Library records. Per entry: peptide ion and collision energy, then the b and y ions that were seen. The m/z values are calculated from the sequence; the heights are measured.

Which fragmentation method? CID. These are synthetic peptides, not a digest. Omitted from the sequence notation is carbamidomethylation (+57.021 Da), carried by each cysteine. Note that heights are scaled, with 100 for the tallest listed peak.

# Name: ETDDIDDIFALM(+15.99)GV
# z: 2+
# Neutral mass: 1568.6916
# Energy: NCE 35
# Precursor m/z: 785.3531
m/z (Th)            Relative intensity  Ion
-----------------------------------------------------------
231.098             1                   b2
322.143             17                  y3
346.124             1                   b3
435.227             10                  y4
461.151             1                   b4
506.264             37                  y5
574.235             14                  b5
653.333             100                 y6
689.262             9                   b6
766.417             12                  y7
804.289             8                   b7
881.444             10                  y8
917.373             91                  b8
996.471             21                  y9
1064.442            58                  b9
1109.555            2                   y10
1135.479            20                  b10
1224.582            1                   y11
1248.563            37                  b11
1339.609            1                   y12
1395.598            7                   b12
1452.620            1                   b13
END

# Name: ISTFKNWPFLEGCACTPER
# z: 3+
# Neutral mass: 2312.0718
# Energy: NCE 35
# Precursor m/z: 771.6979
m/z (Th)            Relative intensity  Ion
-----------------------------------------------------------
289.171             2                   b5^2
302.171             3                   b3
304.162             4                   y2
346.192             2                   b6^2
367.169             6                   y6^2
401.214             57                  y3
439.232             6                   b7^2
447.184             11                  y7^2
449.239             2                   b4
502.262             67                  y4
540.216             30                  y9^2
561.293             16                  b9^2
577.334             13                  b5
596.758             17                  y10^2
617.835             21                  b10^2
662.293             86                  y5
682.356             76                  b11^2
691.377             26                  b6
710.867             39                  b12^2
718.818             50                  y12^2
733.330             76                  y6
790.882             4                   b13^2
811.858             16                  y13^2
826.401             46                  b14^2
868.880             8                   y14^2
877.457             53                  b7
893.360             53                  y7
906.416             49                  b15^2
932.927             14                  y15^2
950.382             95                  y8
956.940             45                  b16^2
974.509             12                  b8
1005.466            5                   b17^2
1006.461            100                 y16^2
1056.985            22                  y17^2
1069.987            14                  b18^2
1079.424            45                  y9
1100.501            10                  y18^2
1121.578            21                  b9
1192.509            14                  y10
1234.662            16                  b10
1339.577            12                  y11
1363.704            20                  b11
1420.726            4                   b12
1651.794            1                   b14
END

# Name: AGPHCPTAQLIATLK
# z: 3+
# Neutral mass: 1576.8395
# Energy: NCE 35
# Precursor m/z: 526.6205
m/z (Th)            Relative intensity  Ion
-----------------------------------------------------------
147.113             1                   y1
181.126             1                   y3^2
182.092             1                   b4^2
216.644             1                   y4^2
226.119             1                   b3
260.197             3                   y2
262.108             1                   b5^2
273.186             1                   y5^2
310.634             1                   b6^2
329.729             8                   y6^2
361.158             28                  b7^2
361.245             28                  y3
363.178             2                   b4
393.758             10                  y7^2
396.677             29                  b8^2
429.276             8                   y8^2
432.282             35                  y4
460.706             100                 b9^2
479.800             1                   y9^2
517.248             68                  b10^2
523.208             1                   b5
528.327             1                   y10^2
545.366             83                  y5
573.790             18                  b11^2
608.342             6                   y11^2
609.308             12                  b12^2
620.261             1                   b6
658.450             75                  y6
659.832             30                  b13^2
721.309             12                  b7
753.909             3                   y14^2
786.508             39                  y7
792.346             21                  b8
857.545             12                  y8
920.404             11                  b9
958.593             1                   y9
1033.488            3                   b10
1055.646            1                   y10
1146.572            1                   b11
1215.677            1                   y11
END

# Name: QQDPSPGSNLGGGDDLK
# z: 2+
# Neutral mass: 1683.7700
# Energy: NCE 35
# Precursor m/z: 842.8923
m/z (Th)            Relative intensity  Ion
-----------------------------------------------------------
257.124             4                   b2
260.197             10                  y2
372.151             9                   b3
375.224             7                   y3
444.725             1                   y9^2
469.204             4                   b4
488.241             2                   y10^2
490.251             7                   y4
547.272             10                  y5
556.236             14                  b5
565.278             22                  y12^2
604.294             15                  y6
608.794             3                   y13^2
653.289             8                   b6
657.320             44                  y14^2
661.315             39                  y7
710.310             11                  b7
714.834             26                  y15^2
774.399             17                  y8
797.342             9                   b8
888.442             14                  y9
911.385             2                   b9
975.474             7                   y10
1024.469            4                   b10
1032.496            6                   y11
1081.491            1                   b11
1129.548            100                 y12
1138.512            2                   b12
1195.534            3                   b13
1216.580            6                   y13
1310.561            5                   b14
1313.633            42                  y14
1425.588            9                   b15
1428.660            10                  y15
1538.672            3                   b16
1556.719            1                   y16
END

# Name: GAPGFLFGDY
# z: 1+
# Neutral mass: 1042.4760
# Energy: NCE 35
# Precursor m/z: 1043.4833
m/z (Th)            Relative intensity  Ion
-----------------------------------------------------------
297.108             1                   y2
354.130             1                   y3
430.208             1                   b5
501.198             1                   y4
543.293             7                   b6
614.282             3                   y5
690.361             12                  b7
747.382             5                   b8
761.350             1                   y6
818.372             1                   y7
862.409             8                   b9
915.425             100                 y8
986.462             1                   y9
END

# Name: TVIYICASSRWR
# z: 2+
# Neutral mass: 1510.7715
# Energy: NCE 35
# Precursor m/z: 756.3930
m/z (Th)            Relative intensity  Ion
-----------------------------------------------------------
314.207             54                  b3
361.198             51                  y2
461.719             27                  y7^2
477.271             36                  b4
517.299             18                  y3
518.261             23                  y8^2
576.298             10                  b10^2
590.355             21                  b5
599.793             34                  y9^2
604.331             12                  y4
656.335             100                 y10^2
669.337             7                   b11^2
691.363             30                  y5
705.869             15                  y11^2
750.385             4                   b6
762.401             10                  y6
821.423             7                   b7
908.455             5                   b8
922.431             49                  y7
995.487             8                   b9
1035.515            22                  y8
1151.588            63                  b10
1198.579            12                  y9
1311.663            14                  y10
1337.667            49                  b11
END

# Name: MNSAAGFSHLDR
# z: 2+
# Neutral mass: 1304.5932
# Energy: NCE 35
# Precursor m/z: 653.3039
m/z (Th)            Relative intensity  Ion
-----------------------------------------------------------
246.091             9                   b2
290.146             7                   y2
333.123             7                   b3
403.230             12                  y3
404.160             4                   b4
416.209             4                   y7^2
451.728             6                   y8^2
452.193             6                   b9^2
475.197             5                   b5
487.246             5                   y9^2
508.735             2                   b10^2
530.762             45                  y10^2
532.218             6                   b6
540.289             16                  y4
587.784             20                  y11^2
627.321             53                  y5
679.287             3                   b7
766.319             2                   b8
774.389             33                  y6
831.411             100                 y7
902.448             59                  y8
903.378             29                  b9
973.485             23                  y9
1016.462            9                   b10
1060.517            22                  y10
1131.489            20                  b11
1174.560            3                   y11
END